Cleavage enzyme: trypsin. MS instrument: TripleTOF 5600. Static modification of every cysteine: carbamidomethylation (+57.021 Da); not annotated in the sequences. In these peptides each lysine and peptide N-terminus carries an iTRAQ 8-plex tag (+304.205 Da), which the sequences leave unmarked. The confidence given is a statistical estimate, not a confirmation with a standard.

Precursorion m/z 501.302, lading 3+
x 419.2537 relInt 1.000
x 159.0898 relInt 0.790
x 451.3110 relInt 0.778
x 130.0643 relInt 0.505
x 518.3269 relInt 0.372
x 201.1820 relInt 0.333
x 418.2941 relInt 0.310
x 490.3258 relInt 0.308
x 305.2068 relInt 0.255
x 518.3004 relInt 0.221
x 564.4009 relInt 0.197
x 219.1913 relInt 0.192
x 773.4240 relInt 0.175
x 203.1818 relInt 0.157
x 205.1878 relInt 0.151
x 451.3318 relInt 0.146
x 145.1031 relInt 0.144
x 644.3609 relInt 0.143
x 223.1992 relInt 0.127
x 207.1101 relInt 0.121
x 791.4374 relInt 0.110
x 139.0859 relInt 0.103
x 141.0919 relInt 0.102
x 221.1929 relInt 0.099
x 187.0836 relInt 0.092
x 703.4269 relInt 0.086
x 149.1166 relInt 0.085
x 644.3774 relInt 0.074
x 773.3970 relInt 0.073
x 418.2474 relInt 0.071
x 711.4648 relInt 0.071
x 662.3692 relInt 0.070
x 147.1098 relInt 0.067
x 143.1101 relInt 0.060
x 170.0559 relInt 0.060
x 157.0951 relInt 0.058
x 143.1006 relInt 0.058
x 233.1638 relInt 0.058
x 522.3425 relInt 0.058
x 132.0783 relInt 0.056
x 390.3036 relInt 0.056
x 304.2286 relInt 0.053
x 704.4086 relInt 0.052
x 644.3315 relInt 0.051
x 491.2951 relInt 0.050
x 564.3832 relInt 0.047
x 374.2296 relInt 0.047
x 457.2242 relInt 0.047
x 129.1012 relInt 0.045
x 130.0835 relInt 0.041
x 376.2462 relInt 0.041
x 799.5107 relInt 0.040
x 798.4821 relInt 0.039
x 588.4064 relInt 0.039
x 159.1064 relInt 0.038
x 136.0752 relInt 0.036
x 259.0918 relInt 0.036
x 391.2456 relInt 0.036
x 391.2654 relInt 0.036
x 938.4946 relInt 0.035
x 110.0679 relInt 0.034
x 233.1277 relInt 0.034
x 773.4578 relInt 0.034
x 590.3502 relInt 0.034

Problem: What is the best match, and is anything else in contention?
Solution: NVWSFLK 0.99

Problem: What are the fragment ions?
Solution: 159.0898 W immonium | 391.2456 y4-NH3(2+) | 391.2654 a1 | 419.2537 b1 | 451.3110 y1 | 490.3258 a2 | 518.3269 b2 | 564.4009 y2 | 704.4086 b3 | 711.4648 y3 | 773.4240 b4-H2O | 791.4374 b4 | 938.4946 b5

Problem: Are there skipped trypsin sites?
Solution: No missed cleavages.

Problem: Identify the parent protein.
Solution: Protein transport protein Sec31A (SEC31A, A0ABI7YAX8), residues 472 to 478.

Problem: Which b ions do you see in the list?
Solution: b1, b2, b3, b4 and b5.